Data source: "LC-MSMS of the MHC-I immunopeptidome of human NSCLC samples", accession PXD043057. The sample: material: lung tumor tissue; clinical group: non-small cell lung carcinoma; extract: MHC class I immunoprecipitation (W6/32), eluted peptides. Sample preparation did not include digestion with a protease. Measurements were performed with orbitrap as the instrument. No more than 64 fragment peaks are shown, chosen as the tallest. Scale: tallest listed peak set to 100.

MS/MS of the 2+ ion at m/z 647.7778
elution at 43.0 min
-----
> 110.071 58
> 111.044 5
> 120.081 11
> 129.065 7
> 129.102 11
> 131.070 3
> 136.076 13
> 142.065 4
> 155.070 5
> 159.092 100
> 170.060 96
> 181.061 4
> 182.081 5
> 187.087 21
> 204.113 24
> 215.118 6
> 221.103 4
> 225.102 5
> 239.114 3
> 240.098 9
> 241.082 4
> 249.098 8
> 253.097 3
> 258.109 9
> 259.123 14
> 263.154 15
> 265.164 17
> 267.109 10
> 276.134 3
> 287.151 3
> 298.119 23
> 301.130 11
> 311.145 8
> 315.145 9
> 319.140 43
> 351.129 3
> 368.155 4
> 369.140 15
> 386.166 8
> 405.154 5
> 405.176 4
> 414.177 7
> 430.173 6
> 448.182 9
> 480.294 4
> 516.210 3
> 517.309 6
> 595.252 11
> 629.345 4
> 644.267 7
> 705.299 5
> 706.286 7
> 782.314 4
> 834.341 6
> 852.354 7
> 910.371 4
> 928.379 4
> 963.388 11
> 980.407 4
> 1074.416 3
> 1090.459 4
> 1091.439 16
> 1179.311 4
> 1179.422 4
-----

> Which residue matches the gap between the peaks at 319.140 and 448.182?
The distance between the peaks is 129.042, which fits the residue mass of glutamate (E), 129.043.

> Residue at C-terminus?
Residue: tyrosine (Y).

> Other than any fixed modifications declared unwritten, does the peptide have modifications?
No modification to report.

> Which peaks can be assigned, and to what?
m/z 110.071: imm. H
m/z 120.081: imm. F
m/z 136.076: imm. Y
m/z 159.092: imm. W
m/z 182.081: y1+
m/z 239.114: int(EH-CO)
m/z 240.098: int(QE-H2O)
m/z 249.098: int(EH-H2O)
m/z 258.109: int(QE)
m/z 267.109: int(EH)
m/z 276.134: int(QF)
m/z 287.151: a2+
m/z 298.119: b2-NH3+
m/z 301.130: y2-H2O+
m/z 315.145: b2+
m/z 319.140: y2+
m/z 368.155: int(QQE-H2O)
m/z 386.166: int(QQE)
m/z 405.176: int(EQF)
m/z 414.177: int(FEH)
m/z 430.173: y3-H2O+
m/z 448.182: y3+
m/z 595.252: y4+
m/z 705.299: y5-H2O+
m/z 706.286: y5-NH3+
m/z 834.341: y6-H2O+
m/z 852.354: y6+
m/z 963.388: y7-NH3+
m/z 980.407: y7+
m/z 1090.459: y8-H2O+
m/z 1091.439: y8-NH3+

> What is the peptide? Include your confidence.
WQQEQFEHY (firm, 99%)

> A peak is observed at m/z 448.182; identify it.
That peak, m/z 448.182, is y3+: the last 3 residues (EHY), charge 1+.